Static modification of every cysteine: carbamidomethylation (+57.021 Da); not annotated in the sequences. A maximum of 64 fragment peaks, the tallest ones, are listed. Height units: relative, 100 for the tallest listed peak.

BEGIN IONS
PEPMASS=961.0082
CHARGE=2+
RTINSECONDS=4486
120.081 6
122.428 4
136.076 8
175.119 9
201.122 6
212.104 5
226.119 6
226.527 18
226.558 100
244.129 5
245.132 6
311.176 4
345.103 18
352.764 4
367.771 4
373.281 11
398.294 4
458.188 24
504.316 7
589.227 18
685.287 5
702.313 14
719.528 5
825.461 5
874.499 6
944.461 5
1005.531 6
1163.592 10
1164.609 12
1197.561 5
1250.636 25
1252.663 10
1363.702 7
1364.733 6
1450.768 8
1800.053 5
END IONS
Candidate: VGSLNSLSGTMAISEVTVR
ID confidence: probable, 90%
Elemental formula: C80H141N23O29S; Calculated monoisotopic mass: 1919.9986 Da; Precursor mass error: +1.7 ppm; Share of listed intensity explained: 20%; Order not fixed by the main ion series: V1-S3, L4-N5, G9-T10, A12-V18
Assignments: 175.119 [y_1], 226.119 [b_3-H2O], 244.129 [b_3], 874.499 [y_8], 1005.531 [y_9], 1163.592 [y_11], 1250.636 [y_12], 1363.702 [y_13], 1450.768 [y_14]

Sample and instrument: Sample details: material: tomb wall material. Digest: trypsin. Data were collected with HCD fragmentation on Orbitrap Exploris 480.